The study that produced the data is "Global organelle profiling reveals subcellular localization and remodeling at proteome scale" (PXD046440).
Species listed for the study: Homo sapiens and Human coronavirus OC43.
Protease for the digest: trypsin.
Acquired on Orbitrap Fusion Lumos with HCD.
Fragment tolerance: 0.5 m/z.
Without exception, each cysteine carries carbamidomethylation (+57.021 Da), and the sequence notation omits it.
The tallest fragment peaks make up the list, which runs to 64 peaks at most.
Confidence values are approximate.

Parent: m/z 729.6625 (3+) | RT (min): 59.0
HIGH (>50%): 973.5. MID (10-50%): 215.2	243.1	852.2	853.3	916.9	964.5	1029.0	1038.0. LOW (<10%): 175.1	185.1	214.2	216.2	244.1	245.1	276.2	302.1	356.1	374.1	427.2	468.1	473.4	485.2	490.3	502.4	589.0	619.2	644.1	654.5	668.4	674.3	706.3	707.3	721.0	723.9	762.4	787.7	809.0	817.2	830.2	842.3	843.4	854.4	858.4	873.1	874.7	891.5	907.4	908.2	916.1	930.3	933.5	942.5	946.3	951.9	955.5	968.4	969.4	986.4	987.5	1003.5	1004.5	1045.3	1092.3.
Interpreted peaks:
| m/z | ion |
|---|---|
| 852.2 | y14^2 |
| 243.1 | b2 |
| 215.2 | a2 |
| 706.3 | y6 |
| 490.3 | y4 |
| 356.1 | b3 |
| 619.2 | y5 |
| 175.1 | y1 |
| 707.3 | y6+i |
| 968.4 | y8 |
| 276.2 | y2 |
| 485.2 | b4 |
Possible identities: {"IEIESFYEGEDFSETLTR with a sodium ion in place of a proton (+21.982 Da); the site is not settled": "probable"}
Protein: Endoplasmic reticulum chaperone BiP (HSPA5, P11021)
Location: 307-324
Protein's organism: Homo sapiens
Precursor neutral mass: 2185.966 Da